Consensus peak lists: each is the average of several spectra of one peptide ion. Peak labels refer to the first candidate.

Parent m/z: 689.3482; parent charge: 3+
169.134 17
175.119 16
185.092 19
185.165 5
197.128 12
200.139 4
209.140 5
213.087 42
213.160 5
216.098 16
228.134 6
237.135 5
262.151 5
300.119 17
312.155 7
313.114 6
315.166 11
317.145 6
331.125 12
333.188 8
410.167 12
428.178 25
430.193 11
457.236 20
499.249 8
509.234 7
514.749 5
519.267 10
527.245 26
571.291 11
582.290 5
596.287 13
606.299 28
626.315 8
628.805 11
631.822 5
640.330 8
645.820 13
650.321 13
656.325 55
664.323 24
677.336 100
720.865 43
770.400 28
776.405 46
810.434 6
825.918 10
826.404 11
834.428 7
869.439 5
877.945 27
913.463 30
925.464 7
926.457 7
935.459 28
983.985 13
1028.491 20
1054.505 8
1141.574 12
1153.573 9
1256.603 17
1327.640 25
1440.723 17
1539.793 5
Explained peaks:
* 175.119 = y1 +R
* 262.151 = y2 +S
* 333.188 = y3 +A
* 519.267 = y4 +W
* 606.299 = y5 +S
* 677.336 = y6 +A
* 776.405 = y7 +V
* 913.463 = y8 +H
* 457.236 = y8++
* 1028.491 = y9 +D
* 514.749 = y9++
* 1141.574 = y10 +L
* 571.291 = y10++
* 1256.603 = y11 +D
* 628.805 = y11++
* 1327.640 = y12 +A
* 664.323 = y12++
* 1440.723 = y13 +L
* 720.865 = y13++
* 1539.793 = y14 +V
* 770.400 = y14++
* 834.428 = y15++ +Q
* 877.945 = y16++ +S
* 935.459 = y17++ +D
* 983.985 = y18++ +P
* 656.325 = y18+++
* 197.128 = b2 +VP
* 312.155 = b3 +D
* 527.245 = b5 +SQ
* 626.315 = b6 +V
* 810.434 = b8 +LA
* 925.464 = b9 +D
* 1153.573 = b11 +LD
* 645.820 = b12++ +H
* 825.918 = y15-NH3++
* 869.439 = y16-NH3++
* 926.457 = y17-H2O++
* 509.234 = b5-H2O
* 169.134 = a2
* 499.249 = a5
* 185.092 = int(PD-CO)
* 185.165 = int(VL-CO)
* 200.139 = int(QV-CO)
* 209.140 = int(HV-CO)
* 213.087 = int(PD)
* 213.160 = int(VL)
* 216.098 = int(SQ)
* 228.134 = int(QV)
* 237.135 = int(HV)
* 300.119 = int(PDS)
* 313.114 = int(DSQ-H2O)
* 315.166 = int(SQV)
* 331.125 = int(DSQ)
* 428.178 = int(PDSQ)
* 430.193 = int(DSQV)
* 640.330 = int(PDSQVL)
Top candidate: VPDSQVLADLDHVASWASR (99%)
PTMs: none
Molecular formula: C90H140N26O30
Matched intensity: 93%
Backbone bonds with an ion: 18 of 18
Source protein: Putative carboxymethylenebutenolidase (ysgA, P56262)

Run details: Derived from Escherichia coli. Fragment ions were generated by HCD.